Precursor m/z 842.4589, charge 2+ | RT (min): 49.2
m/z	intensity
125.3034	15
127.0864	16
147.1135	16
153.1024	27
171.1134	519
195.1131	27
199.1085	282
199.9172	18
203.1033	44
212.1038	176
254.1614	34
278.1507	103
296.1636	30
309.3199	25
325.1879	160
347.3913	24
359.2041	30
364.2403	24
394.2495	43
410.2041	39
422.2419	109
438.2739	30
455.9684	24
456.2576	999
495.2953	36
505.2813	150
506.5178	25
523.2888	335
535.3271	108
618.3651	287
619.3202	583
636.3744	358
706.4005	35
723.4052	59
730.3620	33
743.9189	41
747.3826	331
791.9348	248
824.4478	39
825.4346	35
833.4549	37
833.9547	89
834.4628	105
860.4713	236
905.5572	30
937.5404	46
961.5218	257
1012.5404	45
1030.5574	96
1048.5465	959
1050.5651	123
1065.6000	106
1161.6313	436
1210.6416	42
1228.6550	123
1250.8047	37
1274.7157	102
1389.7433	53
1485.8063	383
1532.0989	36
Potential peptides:
- TPPNLLSTLQYPRPS - very high
Precursor error: +2.4 ppm | Matched intensity: 91% | Source protein: Disabled homolog 2-interacting protein (DAB2IP, Q5VWQ8) | Residues: 935-949 | Precursor neutral mass: 1682.903 Da
Annotation: y_2 at 203.1033, y_3 at 359.2041, y_4 at 456.2576, y_5 at 619.3202, y_6 at 747.3826, y_7 at 860.4713, y_8 at 961.5218, y_9 at 1048.5465, y_10 at 1161.6313, y_11 at 1274.7157, y_13 at 1485.8063, y_14^2 at 791.9348, b_2 at 199.1085, b_3 at 296.1636, b_4 at 410.2041, b_5 at 523.2888, b_6 at 636.3744, b_7 at 723.4052, b_8 at 824.4478, b_9 at 937.5404, b_10 at 1065.6000, b_11 at 1228.6550, y_6-17 at 730.3620, b_3-18 at 278.1507, b_5-18 at 505.2813, b_6-18 at 618.3651, b_11-18 at 1210.6416, a_2 at 171.1134, a_5 at 495.2953, precursor-18^2 at 833.4549, precursor-17^2 at 833.9547, PP internal at 195.1131, PN internal at 212.1038, PR internal at 254.1614, PNL internal at 325.1879, PPNL internal at 422.2419, PNLL internal at 438.2739, PPNLL internal at 535.3271, precursor-17^2 iso1 at 834.4628

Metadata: The sample was obtained from Homo sapiens. Fragmentation was done with HCD.